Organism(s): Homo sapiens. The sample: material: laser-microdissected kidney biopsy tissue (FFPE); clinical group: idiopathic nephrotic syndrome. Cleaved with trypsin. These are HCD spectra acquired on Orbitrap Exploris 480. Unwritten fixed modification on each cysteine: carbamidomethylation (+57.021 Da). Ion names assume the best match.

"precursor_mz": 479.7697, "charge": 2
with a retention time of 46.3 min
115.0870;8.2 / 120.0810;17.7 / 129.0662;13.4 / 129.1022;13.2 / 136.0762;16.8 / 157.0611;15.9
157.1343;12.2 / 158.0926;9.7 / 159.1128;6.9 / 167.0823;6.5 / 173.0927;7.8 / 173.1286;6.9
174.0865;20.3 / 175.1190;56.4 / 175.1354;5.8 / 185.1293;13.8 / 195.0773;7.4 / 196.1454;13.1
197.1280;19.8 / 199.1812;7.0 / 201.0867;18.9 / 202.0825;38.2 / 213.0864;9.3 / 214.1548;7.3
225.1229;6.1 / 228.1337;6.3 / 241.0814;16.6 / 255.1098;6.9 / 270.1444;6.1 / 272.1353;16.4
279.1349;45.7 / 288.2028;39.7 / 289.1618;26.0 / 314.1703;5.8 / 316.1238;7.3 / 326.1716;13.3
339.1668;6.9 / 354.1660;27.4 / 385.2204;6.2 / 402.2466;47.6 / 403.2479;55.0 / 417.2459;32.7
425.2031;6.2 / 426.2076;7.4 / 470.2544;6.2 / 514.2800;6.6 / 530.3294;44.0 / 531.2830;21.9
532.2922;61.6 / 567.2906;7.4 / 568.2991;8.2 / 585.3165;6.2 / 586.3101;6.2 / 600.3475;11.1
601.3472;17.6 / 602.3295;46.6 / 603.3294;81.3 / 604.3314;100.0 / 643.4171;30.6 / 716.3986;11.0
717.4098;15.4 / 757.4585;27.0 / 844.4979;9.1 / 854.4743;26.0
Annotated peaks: {"y1": 175.12, "y2": 288.20, "y3": 417.25, "y4": 530.33, "y5": 643.42, "y6": 757.46, "b2": 202.08, "b3": 316.12, "y1-NH3": 158.09, "a2": 174.09}
Suggested sequence: NSNLLEIR (prob. 99%)
PTMs: none
Theoretical neutral mass: 957.5243 Da
Share of listed intensity explained: 24%
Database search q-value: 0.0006
Protein: Desmoglein-1 (DSG1, Q02413)
Position in protein: 284-291
Organism: Homo sapiens
Neutral mass: 957.525 Da
Cleavage: one end was not made by the enzyme